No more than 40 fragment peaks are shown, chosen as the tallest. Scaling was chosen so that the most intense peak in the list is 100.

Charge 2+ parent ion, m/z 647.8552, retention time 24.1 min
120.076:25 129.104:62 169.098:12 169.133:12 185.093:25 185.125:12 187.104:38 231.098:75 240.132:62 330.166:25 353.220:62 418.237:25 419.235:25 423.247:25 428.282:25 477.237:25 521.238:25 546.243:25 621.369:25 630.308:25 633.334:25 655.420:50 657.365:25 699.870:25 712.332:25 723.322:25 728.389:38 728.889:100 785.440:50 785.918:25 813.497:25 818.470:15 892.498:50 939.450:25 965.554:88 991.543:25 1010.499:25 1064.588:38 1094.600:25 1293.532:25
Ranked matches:
1. TEVFYGGIPIAK - very likely
PTMs: none
Calculated monoisotopic mass: 1293.6969 Da
Matched intensity: 27%
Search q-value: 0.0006
Peak annotations: 129.10 y1-18, 231.10 b2, 330.17 b3, 428.28 y4, 477.24 b4, 655.42 y7, 818.47 y8, 965.55 y9

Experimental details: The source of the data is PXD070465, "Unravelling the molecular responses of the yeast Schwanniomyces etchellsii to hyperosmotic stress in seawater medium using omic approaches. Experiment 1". Sample details: organism: Schwanniomyces etchellsii; strain: CECT 11406; material: yeast cells. Protein digestion was performed with trypsin. Instrument: TripleTOF 6600+.